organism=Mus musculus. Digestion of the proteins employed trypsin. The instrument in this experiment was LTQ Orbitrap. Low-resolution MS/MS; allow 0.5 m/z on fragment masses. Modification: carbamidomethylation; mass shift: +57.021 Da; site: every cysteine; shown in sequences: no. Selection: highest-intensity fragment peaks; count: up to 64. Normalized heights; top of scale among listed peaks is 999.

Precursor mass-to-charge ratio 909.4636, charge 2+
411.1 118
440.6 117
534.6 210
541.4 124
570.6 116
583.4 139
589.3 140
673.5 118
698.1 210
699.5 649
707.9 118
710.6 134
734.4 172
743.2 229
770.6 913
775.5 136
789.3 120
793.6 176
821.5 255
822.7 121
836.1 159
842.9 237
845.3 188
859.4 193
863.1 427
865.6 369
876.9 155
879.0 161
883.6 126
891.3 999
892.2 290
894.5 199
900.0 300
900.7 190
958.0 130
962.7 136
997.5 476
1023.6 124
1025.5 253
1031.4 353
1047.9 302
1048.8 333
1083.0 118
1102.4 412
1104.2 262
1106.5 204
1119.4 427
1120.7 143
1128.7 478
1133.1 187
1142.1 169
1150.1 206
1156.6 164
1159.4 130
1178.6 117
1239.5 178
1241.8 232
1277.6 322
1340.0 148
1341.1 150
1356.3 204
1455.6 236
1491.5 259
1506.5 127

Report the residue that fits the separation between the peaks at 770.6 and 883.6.
Here the gap is 113.0, a match for leucine or isoleucine (L/I) with its residue mass of 113.1.

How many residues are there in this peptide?
A total of 16 residues.

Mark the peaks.
440.6 → y4
541.4 → y5
699.5 → y7
770.6 → y8
883.6 → y9
997.5 → y10
1128.7 → y11
1241.8 → y12
743.2 → y14^2
836.1 → y15^2
821.5 → b6
1048.8 → b8
1119.4 → b9
1277.6 → b11
673.5 → b5-NH3
900.7 → precursor-H2O^2
822.7 → b6+i

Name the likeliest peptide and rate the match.
1) FWQDLMNIAGTTLSSK[Label:13C(6)]	0.99

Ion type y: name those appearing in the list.
y4, y5, y7, y8, y9, y10, y11, y12, y14 and y15.